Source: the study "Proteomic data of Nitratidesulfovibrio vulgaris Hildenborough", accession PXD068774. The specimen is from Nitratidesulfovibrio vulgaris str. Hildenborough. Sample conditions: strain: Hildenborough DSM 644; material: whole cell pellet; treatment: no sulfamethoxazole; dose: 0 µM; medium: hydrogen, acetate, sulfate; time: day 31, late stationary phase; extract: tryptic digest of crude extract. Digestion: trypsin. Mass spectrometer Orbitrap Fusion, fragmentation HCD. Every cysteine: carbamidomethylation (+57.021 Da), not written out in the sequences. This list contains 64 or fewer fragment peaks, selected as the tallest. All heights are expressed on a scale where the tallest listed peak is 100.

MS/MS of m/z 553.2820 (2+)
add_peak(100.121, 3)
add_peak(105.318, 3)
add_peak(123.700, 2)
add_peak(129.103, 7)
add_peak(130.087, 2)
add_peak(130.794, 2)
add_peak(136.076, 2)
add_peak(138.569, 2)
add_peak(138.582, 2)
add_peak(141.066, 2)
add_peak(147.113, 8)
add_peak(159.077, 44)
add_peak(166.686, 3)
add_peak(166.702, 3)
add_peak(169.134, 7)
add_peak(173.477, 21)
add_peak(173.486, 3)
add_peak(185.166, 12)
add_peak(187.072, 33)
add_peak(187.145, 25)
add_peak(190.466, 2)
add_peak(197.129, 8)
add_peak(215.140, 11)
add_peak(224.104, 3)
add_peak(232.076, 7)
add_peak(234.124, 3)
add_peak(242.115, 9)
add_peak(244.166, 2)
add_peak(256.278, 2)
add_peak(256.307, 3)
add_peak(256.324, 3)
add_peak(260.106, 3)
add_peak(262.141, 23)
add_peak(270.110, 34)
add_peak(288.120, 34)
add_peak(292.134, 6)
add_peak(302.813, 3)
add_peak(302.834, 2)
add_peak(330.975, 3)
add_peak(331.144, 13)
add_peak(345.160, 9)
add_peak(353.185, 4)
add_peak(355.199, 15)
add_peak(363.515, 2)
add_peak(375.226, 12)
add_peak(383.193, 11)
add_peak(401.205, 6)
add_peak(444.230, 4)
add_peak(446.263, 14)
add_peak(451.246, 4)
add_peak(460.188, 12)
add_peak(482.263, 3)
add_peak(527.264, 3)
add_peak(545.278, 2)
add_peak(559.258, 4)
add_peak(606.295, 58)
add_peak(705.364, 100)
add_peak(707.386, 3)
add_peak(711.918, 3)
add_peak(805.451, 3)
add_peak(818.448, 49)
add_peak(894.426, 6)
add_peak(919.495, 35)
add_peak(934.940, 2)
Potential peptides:
#1 DATLVCALDK [99%]
Calculated monoisotopic mass: 1104.5485 Da
Share of listed intensity explained: 79%
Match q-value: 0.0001
Taxon: Nitratidesulfovibrio vulgaris
Ion assignments:
ion	m/z
y_1-H2O	129.103
y_1-NH3	130.087
y_1	147.113
a_2	159.077
b_2	187.072
internal-TL-CO	187.145
internal-TL-H2O	197.129
internal-TL	215.140
internal-CA	232.076
internal-VC	260.106
y_2	262.141
b_3-H2O	270.110
b_3	288.120
internal-VCA	331.144
internal-CAL	345.160
y_6++	353.185
y_3	375.226
b_4-H2O	383.193
b_4	401.205
internal-LVCA	444.230
y_4	446.263
y_8-H2O++	451.246
internal-CALD	460.188
b_5-H2O	482.263
y_5	606.295
y_6	705.364
y_7	818.448
y_8	919.495